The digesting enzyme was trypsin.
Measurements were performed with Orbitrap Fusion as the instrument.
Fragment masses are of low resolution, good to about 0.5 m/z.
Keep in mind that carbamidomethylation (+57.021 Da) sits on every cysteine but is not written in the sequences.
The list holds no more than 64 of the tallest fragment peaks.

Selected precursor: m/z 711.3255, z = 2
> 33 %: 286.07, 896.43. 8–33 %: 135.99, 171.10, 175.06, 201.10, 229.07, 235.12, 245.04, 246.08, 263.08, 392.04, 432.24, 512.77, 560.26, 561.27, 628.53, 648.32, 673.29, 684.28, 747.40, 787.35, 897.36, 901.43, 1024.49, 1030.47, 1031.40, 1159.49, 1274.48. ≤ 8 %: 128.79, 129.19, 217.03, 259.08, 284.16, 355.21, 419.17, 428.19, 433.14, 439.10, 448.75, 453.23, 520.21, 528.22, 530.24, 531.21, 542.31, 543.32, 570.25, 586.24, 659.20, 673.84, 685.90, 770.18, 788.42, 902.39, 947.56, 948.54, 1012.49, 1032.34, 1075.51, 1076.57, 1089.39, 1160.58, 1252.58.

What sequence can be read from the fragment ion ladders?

The precursor has m/z 711.3255 and charge 2+, which gives a neutral mass of 1420.636 Da.

The y series goes from the C-terminus, and its starting value is water plus a proton (19.018):
y1 175.06: +156.04 = R
y2 246.08: +71.02 = A
y3 432.24: +186.16 = W
y4 560.26: +128.02 = K/Q
y5 673.29: +113.03 = L/I
y6 787.35: +114.06 = N
y7 901.43: +114.08 = N
y8 1030.47: +129.04 = E
y9 1159.49: +129.02 = E
y10 1274.48: +114.99 = D
Spacing between the final y ion and MH+: 147.16 = F

For the b series, read from the N-terminus and start from a proton (1.007):
b2 263.08: +262.07 = a mass that would fit D + F, or D + M(+15.99), or M + M, or V + Y
b3 392.04: +128.96 = E

The match is the peptide FDEENNIQWAR. Its calculated mass is 1420.637 Da. The mass differences alone cannot distinguish L from I or K from Q.

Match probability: 0.99
Matched peaks: 175.06 (y1), 229.07 (y2-NH3), 235.12 (a2), 245.04 (b2-H2O), 246.08 (y2), 263.08 (b2), 392.04 (b3), 432.24 (y3), 542.31 (y4-H2O), 560.26 (y4), 561.27 (y4 iso1), 673.29 (y5), 787.35 (y6), 788.42 (y6 iso1), 901.43 (y7), 902.39 (y7 iso1), 1012.49 (y8-H2O), 1030.47 (y8), 1031.40 (y8 iso1), 1159.49 (y9), 1160.58 (y9 iso1), 1274.48 (y10)